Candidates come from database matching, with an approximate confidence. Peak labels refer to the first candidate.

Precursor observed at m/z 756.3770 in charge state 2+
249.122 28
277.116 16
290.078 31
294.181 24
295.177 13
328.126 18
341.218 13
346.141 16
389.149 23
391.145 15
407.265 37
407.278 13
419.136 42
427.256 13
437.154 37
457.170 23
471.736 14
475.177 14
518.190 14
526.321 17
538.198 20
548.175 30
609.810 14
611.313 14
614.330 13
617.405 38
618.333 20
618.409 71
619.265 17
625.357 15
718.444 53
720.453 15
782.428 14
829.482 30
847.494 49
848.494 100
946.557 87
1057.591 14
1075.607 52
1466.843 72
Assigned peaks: 294.181 y2, 407.265 y3, 617.405 y5, 718.444 y6, 847.494 y7, 946.557 y8, 1075.607 y9, 277.116 b2, 437.154 b3, 829.482 y7-18, 1057.591 y9-18, 609.810 y10-17^2, 419.136 b3-18, 548.175 b4-18, 249.122 a2, 389.149 int C(+57.02)EV, 518.190 int C(+57.02)EVE
Best candidate: EFC(+57.02)EVETPLLFK
Confidence in the match: almost certain
Other contenders: none
PTMs: carbamidomethylation on C3
Precursor error: +1.1 ppm
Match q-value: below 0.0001
Protein: Aspartate--tRNA ligase, mitochondrial (msd1, O94242)
Protein positions: 177-188
Protein's organism: Schizosaccharomyces pombe
Order not shown by the fragments: E1-F2, P8-L9, F11-K12

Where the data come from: Organism: Schizosaccharomyces pombe 927. The study identifies translational activators (Cbp7, Cbp8) and partners controlling Cytb and Cox1 synthesis in fission yeast mitochondria. cMyc-tagged Cbp7, Mrh5 and Ppr4 were immunoprecipitated from mitochondrial extracts, with an untagged wild type as control, and co-purifying proteins were identified by LC-MS/MS. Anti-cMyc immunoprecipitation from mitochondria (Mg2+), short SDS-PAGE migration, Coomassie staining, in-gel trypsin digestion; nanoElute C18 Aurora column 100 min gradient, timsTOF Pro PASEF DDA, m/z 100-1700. Sample details: material: mitochondria; extract: anti-cMyc immunoprecipitate. The enzyme used for digestion was trypsin. The instrument in this experiment was timsTOF Pro.